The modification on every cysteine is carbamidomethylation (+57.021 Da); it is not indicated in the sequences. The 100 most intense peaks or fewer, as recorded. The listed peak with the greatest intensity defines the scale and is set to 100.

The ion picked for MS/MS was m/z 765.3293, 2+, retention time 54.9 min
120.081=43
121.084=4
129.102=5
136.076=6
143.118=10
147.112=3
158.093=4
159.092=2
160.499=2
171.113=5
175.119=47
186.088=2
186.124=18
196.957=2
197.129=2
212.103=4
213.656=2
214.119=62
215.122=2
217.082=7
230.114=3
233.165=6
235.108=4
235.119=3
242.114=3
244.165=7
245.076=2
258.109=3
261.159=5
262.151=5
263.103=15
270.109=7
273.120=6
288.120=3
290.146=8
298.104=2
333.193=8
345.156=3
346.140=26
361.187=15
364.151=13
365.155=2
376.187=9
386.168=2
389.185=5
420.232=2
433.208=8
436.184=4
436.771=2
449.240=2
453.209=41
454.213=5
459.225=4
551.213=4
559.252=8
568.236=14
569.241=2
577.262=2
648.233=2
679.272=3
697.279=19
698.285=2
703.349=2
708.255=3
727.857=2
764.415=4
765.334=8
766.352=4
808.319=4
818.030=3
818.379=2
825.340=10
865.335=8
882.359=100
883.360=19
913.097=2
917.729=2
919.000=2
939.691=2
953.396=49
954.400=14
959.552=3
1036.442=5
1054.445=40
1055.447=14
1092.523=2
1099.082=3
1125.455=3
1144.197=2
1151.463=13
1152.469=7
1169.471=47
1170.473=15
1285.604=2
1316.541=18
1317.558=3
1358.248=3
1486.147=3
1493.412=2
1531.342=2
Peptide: [+43.0058]-GLFDTAGQEDYDR
Reliability: almost certain, 99%
Modifications: carbamylation on the N-terminus
Calculated mass: 1528.6430 Da
Species: Homo sapiens
Order not shown by the fragments: G1-L2
Assigned peaks: [(175.12, "y1"), (290.15, "y2"), (453.21, "y3"), (568.24, "y4"), (697.28, "y5"), (825.34, "y6"), (882.36, "y7"), (953.40, "y8"), (1054.45, "y9"), (1169.47, "y10"), (1316.54, "y11"), (214.12, "b2"), (361.19, "b3"), (577.26, "b5"), (158.09, "y1-NH3"), (273.12, "y2-NH3"), (436.18, "y3-NH3"), (551.21, "y4-NH3"), (679.27, "y5-H2O"), (865.34, "y7-NH3"), (1036.44, "y9-H2O"), (1151.46, "y10-H2O"), (559.25, "b5-H2O"), (186.12, "a2"), (333.19, "a3"), (765.33, "prec²⁺"), (186.09, "internal-GQ"), (212.10, "internal-TAG-H2O"), (217.08, "internal-DT"), (230.11, "internal-TAG"), (233.17, "internal-LF-CO"), (235.11, "internal-FD-CO"), (245.08, "internal-ED"), (258.11, "internal-QE"), (261.16, "internal-LF"), (263.10, "internal-FD"), (270.11, "internal-DTA-H2O"), (288.12, "internal-DTA"), (346.14, "internal-FDT-H2O"), (364.15, "internal-FDT"), (376.19, "internal-LFD"), (386.17, "internal-AGQE"), (120.08, "Imm-F"), (136.08, "Imm-Y"), (121.08, "Imm-F 13C"), (215.12, "b2 13C"), (365.16, "internal-FDT 13C"), (454.21, "y3 13C"), (569.24, "y4 13C"), (698.29, "y5 13C"), (883.36, "y7 13C"), (954.40, "y8 13C"), (1055.45, "y9 13C"), (1152.47, "y10-H2O 13C"), (1170.47, "y10 13C")]

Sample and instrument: Species of origin: Homo sapiens. Sample conditions: clinical group: histologically normal; time: adult; material: monocytes; extract: basic reversed-phase peptide fractionation; method: basic reversed-phase fractionation, LTQ Orbitrap Elite; fraction: 22. The fragments were produced by HCD.